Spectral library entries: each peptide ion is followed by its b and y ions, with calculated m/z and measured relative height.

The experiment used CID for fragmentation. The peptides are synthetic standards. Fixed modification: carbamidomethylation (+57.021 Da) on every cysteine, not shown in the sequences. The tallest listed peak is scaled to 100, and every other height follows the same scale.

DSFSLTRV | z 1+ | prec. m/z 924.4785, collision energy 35
mz=575.351; I=1; label=y5,
mz=651.298; I=1; label=b6,
mz=722.420; I=2; label=y6,
mz=807.400; I=17; label=b7,
mz=809.452; I=100; label=y7

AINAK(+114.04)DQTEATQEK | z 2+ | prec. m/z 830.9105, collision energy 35
mz=276.155; I=5; label=y2,
mz=299.171; I=7; label=b3,
mz=370.208; I=8; label=b4,
mz=404.214; I=7; label=y3,
mz=428.220; I=15; label=b7^2,
mz=505.262; I=25; label=y4,
mz=543.265; I=3; label=b9^2,
mz=576.299; I=36; label=y5,
mz=612.346; I=20; label=b5,
mz=646.310; I=20; label=y10^2,
mz=681.828; I=30; label=y11^2,
mz=705.341; I=24; label=y6,
mz=727.373; I=17; label=b6,
mz=738.850; I=77; label=y12^2,
mz=757.858; I=3; label=b13^2,
mz=795.392; I=6; label=y13^2,
mz=806.389; I=28; label=y7,
mz=855.432; I=6; label=b7,
mz=934.448; I=29; label=y8,
mz=956.480; I=8; label=b8,
mz=1049.475; I=100; label=y9,
mz=1085.522; I=14; label=b9,
mz=1156.559; I=13; label=b10,
mz=1257.607; I=9; label=b11,
mz=1291.612; I=25; label=y10,
mz=1362.650; I=13; label=y11,
mz=1385.666; I=7; label=b12,
mz=1476.693; I=4; label=y12,
mz=1514.708; I=6; label=b13

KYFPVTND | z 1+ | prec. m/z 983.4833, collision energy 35
mz=349.135; I=9; label=y3,
mz=439.234; I=6; label=b3,
mz=536.287; I=1; label=b4,
mz=545.257; I=100; label=y5,
mz=635.355; I=23; label=b5,
mz=692.325; I=51; label=y6,
mz=736.403; I=22; label=b6,
mz=850.446; I=18; label=b7,
mz=855.388; I=8; label=y7

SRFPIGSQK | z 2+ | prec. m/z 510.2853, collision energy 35
mz=147.113; I=9; label=y1,
mz=210.116; I=2; label=y4^2,
mz=244.140; I=18; label=b2,
mz=266.658; I=1; label=y5^2,
mz=275.171; I=15; label=y2,
mz=301.176; I=4; label=b5^2,
mz=315.184; I=6; label=y6^2,
mz=329.687; I=13; label=b6^2,
mz=362.203; I=18; label=y3,
mz=373.203; I=15; label=b7^2,
mz=391.209; I=46; label=b3,
mz=419.225; I=47; label=y4,
mz=437.233; I=8; label=b8^2,
mz=466.769; I=17; label=y8^2,
mz=488.262; I=55; label=b4,
mz=532.309; I=7; label=y5,
mz=601.346; I=100; label=b5,
mz=629.362; I=32; label=y6,
mz=658.367; I=53; label=b6,
mz=745.399; I=59; label=b7,
mz=776.430; I=10; label=y7,
mz=873.458; I=95; label=b8

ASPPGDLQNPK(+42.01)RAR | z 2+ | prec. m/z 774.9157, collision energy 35
mz=246.156; I=2; label=y2,
mz=456.262; I=2; label=y7^2,
mz=512.804; I=100; label=y8^2,
mz=525.230; I=1; label=b6,
mz=570.318; I=3; label=y9^2,
mz=574.291; I=2; label=b11^2,
mz=598.828; I=1; label=y10^2,
mz=638.314; I=3; label=b7,
mz=647.355; I=2; label=y11^2,
mz=652.341; I=7; label=b12^2,
mz=669.415; I=5; label=y5,
mz=687.860; I=44; label=b13^2,
mz=695.881; I=32; label=y12^2,
mz=739.397; I=5; label=y13^2,
mz=766.373; I=20; label=b8,
mz=880.416; I=1; label=b9,
mz=1024.601; I=2; label=y8,
mz=1293.702; I=1; label=y11,
mz=1303.675; I=2; label=b12,
mz=1374.712; I=4; label=b13

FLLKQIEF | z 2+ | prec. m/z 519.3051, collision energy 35
mz=166.086; I=32; label=y1,
mz=261.160; I=30; label=b2,
mz=295.129; I=10; label=y2,
mz=372.244; I=3; label=b6^2,
mz=374.244; I=7; label=b3,
mz=389.229; I=2; label=y6^2,
mz=408.213; I=3; label=y3,
mz=436.766; I=42; label=b7^2,
mz=445.771; I=2; label=y7^2,
mz=502.339; I=6; label=b4,
mz=536.271; I=2; label=y4,
mz=630.397; I=5; label=b5,
mz=664.366; I=15; label=y5,
mz=743.481; I=38; label=b6,
mz=777.451; I=65; label=y6,
mz=872.524; I=100; label=b7,
mz=890.535; I=2; label=y7

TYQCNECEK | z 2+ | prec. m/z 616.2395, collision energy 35
mz=265.118; I=17; label=b2,
mz=276.155; I=4; label=y2,
mz=340.139; I=2; label=y5^2,
mz=393.177; I=9; label=b3,
mz=436.186; I=19; label=y3,
mz=484.184; I=100; label=y7^2,
mz=553.208; I=18; label=b4,
mz=565.229; I=27; label=y4,
mz=667.250; I=5; label=b5,
mz=679.272; I=21; label=y5,
mz=796.293; I=6; label=b6,
mz=839.302; I=50; label=y6,
mz=956.324; I=1; label=b7,
mz=967.361; I=78; label=y7,
mz=1085.366; I=9; label=b8,
mz=1130.424; I=1; label=y8

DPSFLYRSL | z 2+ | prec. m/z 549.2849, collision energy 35
mz=213.087; I=11; label=b2,
mz=219.134; I=13; label=y2,
mz=300.119; I=18; label=b3,
mz=326.195; I=2; label=y5^2,
mz=375.235; I=29; label=y3,
mz=399.729; I=2; label=y6^2,
mz=440.222; I=16; label=b7^2,
mz=443.245; I=12; label=y7^2,
mz=447.187; I=21; label=b4,
mz=483.738; I=70; label=b8^2,
mz=491.771; I=23; label=y8^2,
mz=538.298; I=83; label=y4,
mz=560.271; I=40; label=b5,
mz=651.382; I=100; label=y5,
mz=723.335; I=17; label=b6,
mz=798.451; I=33; label=y6,
mz=879.436; I=23; label=b7,
mz=885.483; I=18; label=y7,
mz=966.468; I=15; label=b8

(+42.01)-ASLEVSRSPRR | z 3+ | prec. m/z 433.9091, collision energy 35
mz=175.119; I=13; label=y1,
mz=201.087; I=11; label=b2,
mz=214.640; I=1; label=y3^2,
mz=258.156; I=4; label=y4^2,
mz=314.171; I=6; label=b3,
mz=331.220; I=1; label=y2,
mz=336.207; I=2; label=y5^2,
mz=379.723; I=14; label=y6^2,
mz=428.273; I=83; label=y3,
mz=429.257; I=7; label=y7^2,
mz=443.214; I=4; label=b4,
mz=485.254; I=58; label=b9^2,
mz=493.778; I=39; label=y8^2,
mz=515.305; I=6; label=y4,
mz=542.282; I=10; label=b5,
mz=550.320; I=24; label=y9^2,
mz=563.304; I=6; label=b10^2,
mz=593.836; I=100; label=y10^2

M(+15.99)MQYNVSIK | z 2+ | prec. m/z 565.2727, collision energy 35
mz=260.197; I=5; label=y2,
mz=279.083; I=23; label=b2,
mz=347.229; I=22; label=y3,
mz=407.142; I=10; label=b3,
mz=426.235; I=2; label=y7^2,
mz=446.297; I=7; label=y4,
mz=491.755; I=4; label=y8^2,
mz=560.340; I=7; label=y5,
mz=684.248; I=4; label=b5,
mz=723.404; I=29; label=y6,
mz=783.316; I=13; label=b6,
mz=851.462; I=100; label=y7,
mz=870.348; I=3; label=b7,
mz=982.503; I=1; label=y8,
mz=983.432; I=5; label=b8